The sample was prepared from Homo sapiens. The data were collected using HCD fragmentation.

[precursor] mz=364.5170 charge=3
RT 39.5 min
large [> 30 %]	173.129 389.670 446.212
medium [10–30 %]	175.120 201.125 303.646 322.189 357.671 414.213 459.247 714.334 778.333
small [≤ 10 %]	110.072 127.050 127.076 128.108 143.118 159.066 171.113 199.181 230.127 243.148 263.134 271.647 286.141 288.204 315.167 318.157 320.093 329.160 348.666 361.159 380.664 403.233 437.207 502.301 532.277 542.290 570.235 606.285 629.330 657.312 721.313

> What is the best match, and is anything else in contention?
SLLGDM(+15.99)HFR (prob. 0.99)

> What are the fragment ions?
175.120: y1, 322.189: y2, 459.247: y3, 230.127: y3++, 606.285: y4, 303.646: y4++, 721.313: y5, 361.159: y5++, 778.333: y6, 389.670: y6++, 446.212: y7++, 201.125: b2, 542.290: y4-CH4SO, 271.647: y4-CH4SO++, 657.312: y5-CH4SO, 329.160: y5-CH4SO++, 714.334: y6-CH4SO, 357.671: y6-CH4SO++, 380.664: y6-H2O++, 414.213: y7-CH4SO++, 437.207: y7-H2O++, 173.129: a2, 143.118: LG-CO internal, 171.113: LG internal, 286.141: LGD internal, 320.093: GDM(+15.99) internal, 110.072: imm(H)

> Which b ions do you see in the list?
b2.

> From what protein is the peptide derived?
RNA-binding protein FXR2 (FXR2, P51116), residues 192 to 200.